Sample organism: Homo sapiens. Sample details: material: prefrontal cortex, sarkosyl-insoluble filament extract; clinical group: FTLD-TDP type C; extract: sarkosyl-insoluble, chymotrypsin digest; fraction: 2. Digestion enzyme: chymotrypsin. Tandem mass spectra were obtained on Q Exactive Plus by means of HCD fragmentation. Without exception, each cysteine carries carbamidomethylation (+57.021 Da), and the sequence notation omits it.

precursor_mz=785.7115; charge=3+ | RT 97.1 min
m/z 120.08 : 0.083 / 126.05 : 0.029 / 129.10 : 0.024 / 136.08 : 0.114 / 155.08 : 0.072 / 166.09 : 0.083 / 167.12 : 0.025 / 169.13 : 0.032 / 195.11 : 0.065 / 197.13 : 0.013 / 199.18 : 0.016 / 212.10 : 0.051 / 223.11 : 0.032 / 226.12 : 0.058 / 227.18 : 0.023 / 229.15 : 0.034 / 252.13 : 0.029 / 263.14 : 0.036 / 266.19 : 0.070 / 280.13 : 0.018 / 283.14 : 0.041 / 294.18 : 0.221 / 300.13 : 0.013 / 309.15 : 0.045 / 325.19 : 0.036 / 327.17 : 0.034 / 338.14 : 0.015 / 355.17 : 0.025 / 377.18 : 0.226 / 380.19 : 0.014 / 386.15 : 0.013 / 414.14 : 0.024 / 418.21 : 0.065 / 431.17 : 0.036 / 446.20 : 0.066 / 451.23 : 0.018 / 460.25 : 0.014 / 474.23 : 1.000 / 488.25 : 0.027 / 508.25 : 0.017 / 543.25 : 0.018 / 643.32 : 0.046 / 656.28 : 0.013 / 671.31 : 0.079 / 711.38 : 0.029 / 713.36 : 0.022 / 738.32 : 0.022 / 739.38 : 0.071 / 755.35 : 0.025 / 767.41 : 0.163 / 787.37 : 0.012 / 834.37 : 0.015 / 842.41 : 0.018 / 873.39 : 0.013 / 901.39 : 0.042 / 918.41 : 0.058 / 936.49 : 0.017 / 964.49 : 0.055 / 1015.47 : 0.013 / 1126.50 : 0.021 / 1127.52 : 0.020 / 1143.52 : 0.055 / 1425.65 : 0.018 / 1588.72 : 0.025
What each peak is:
mz,ion
120.08,immonium F
136.08,immonium Y
155.08,internal PG
166.09,y1
167.12,internal PP-CO
169.13,internal PV-CO
195.11,internal PP
197.13,internal PV
212.10,internal PN
223.11,y2
226.12,internal PGA
252.13,internal PPG
280.13,y3
283.14,internal GAPG
294.18,internal PPV
300.13,b4
309.15,internal PPGG
325.19,internal PNL
377.18,y4
380.19,internal PGAPG
414.14,b5-NH3
431.17,b5
446.20,internal PGAGY
451.23,internal PGAPGA
474.23,y5
488.25,internal PNLY
543.25,internal PGAGYP
738.32,b8-NH3
755.35,b8
767.41,y8
901.39,b9-NH3
918.41,b9
1015.47,b10
1126.50,b12-NH3
1143.52,b12
1425.65,b16
1588.72,b17
Leading candidate: GGANMPNLYPGAPGAGYPPVPPGGF (0.99)
Modifications: none; Formula: C109H155N27O30S; Monoisotopic mass: 2354.1154 Da; Error: -1.2 ppm; Intensity explained: 78%; Bonds covered: 13 of 24; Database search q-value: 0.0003